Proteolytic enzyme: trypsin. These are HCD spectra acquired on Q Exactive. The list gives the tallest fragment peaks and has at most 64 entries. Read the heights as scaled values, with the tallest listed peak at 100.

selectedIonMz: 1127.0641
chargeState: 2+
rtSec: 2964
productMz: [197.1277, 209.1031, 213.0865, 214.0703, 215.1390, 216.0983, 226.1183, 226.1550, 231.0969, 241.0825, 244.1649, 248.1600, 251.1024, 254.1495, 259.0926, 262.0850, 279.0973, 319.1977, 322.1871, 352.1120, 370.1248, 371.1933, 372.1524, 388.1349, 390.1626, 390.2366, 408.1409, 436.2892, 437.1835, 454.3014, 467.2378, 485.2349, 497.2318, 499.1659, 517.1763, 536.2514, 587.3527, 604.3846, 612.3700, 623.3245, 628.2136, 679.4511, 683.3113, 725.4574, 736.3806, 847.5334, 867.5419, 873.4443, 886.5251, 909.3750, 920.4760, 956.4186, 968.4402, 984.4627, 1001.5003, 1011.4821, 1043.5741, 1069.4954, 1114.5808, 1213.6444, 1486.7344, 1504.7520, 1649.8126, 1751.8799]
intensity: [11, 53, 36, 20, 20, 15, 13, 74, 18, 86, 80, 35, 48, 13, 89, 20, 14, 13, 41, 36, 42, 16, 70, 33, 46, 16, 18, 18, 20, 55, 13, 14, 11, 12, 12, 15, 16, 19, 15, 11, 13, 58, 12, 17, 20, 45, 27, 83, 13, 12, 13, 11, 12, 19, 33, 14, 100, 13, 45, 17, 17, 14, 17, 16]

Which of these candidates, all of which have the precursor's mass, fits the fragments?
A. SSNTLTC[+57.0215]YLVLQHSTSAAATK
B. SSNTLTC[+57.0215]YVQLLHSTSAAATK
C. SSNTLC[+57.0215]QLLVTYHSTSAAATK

The answer is A.

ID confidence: 99%
Marked peaks:
y2+: 248.1600
y3+: 319.1977
b4-H2O+: 372.1524
b4+: 390.1626
y4+: 390.2366
internal-C[+57.0215]YL: 437.1835
internal-LVLQ: 454.3014
b5-H2O+: 485.2349
internal-C[+57.0215]YLV: 536.2514
y8+: 736.3806
y9+: 873.4443
b8-H2O+: 909.3750
y10-NH3+: 984.4627
y10+: 1001.5003
y11+: 1114.5808
y12+: 1213.6444
y15+: 1649.8126